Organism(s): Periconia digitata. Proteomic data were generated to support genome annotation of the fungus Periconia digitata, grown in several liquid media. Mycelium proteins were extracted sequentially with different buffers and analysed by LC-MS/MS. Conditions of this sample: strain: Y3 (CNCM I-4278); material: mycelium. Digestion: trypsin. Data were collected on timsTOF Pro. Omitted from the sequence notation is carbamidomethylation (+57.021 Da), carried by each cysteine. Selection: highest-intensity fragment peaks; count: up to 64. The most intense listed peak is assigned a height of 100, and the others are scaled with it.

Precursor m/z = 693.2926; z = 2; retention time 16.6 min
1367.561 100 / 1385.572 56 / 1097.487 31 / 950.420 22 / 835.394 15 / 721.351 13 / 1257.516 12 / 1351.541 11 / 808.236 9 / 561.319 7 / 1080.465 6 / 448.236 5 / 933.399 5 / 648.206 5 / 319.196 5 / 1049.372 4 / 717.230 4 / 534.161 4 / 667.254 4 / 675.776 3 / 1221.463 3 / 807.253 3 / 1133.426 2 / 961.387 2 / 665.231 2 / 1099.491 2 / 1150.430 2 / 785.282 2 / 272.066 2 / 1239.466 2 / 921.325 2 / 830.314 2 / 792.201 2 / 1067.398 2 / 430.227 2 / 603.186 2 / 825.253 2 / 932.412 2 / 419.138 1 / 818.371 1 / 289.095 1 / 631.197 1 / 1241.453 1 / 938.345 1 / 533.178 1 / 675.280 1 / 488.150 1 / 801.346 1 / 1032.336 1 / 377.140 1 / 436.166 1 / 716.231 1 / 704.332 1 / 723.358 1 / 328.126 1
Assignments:
272.066,b2-NH3
289.095,b2
319.196,y3
419.138,b3-NH3
430.227,y4-H2O
436.166,b3
448.236,y4
533.178,b4-H2O
534.161,b4-NH3
561.319,y5
648.206,b5-NH3
665.231,b5
721.351,y6
807.253,b6-H2O
808.236,b6-NH3
818.371,y7-NH3
825.253,b6
835.394,y7
921.325,b7-NH3
932.412,y8-H2O
933.399,y8-NH3
938.345,b7
950.420,y8
1049.372,b8-H2O
1080.465,y9-NH3
1097.487,y9
1150.430,b9-H2O
1221.463,b10-H2O
1239.466,b10
1257.516,y10
1385.572,precursor
ID: QCFDNCLETAK
Chance of being right: 99%
Modifications: only the fixed ones
Elemental formula: C56H88N16O21S2
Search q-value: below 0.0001
Source protein: Glutamate dehydrogenase (PDIGIT_LOCUS11818, A0A9W4UM32)
Protein positions: 405-415